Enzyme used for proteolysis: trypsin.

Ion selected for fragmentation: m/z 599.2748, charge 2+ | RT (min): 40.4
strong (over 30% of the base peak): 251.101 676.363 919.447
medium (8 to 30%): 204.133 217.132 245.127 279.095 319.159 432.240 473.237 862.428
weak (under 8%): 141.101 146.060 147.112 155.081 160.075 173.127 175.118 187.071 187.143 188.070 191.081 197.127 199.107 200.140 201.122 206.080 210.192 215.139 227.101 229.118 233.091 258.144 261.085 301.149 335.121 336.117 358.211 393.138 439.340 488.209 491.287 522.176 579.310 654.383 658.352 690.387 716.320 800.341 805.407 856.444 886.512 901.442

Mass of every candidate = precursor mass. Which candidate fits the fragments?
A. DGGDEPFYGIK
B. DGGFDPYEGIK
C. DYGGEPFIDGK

Choose C, DYGGEPFIDGK.

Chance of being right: 85%
Not ruled out: DYGGEPFLDGK (confidence 10%)
Peak assignments (top candidate): 147.112: y1, 204.133: y2, 319.159: y3, 432.240: y4, 579.310: y5, 676.363: y6, 805.407: y7, 862.428: y8, 919.447: y9, 279.095: b2, 336.117: b3, 393.138: b4, 522.176: b5, 301.149: y3-H2O, 658.352: y6-H2O, 901.442: y9-H2O, 261.085: b2-H2O, 251.101: a2, 187.071: internal GE, 199.107: internal EP-CO, 201.122: internal ID-CO, 217.132: internal PF-CO, 227.101: internal EP, 229.118: internal ID, 245.127: internal PF, 358.211: internal PFI, 473.237: internal PFID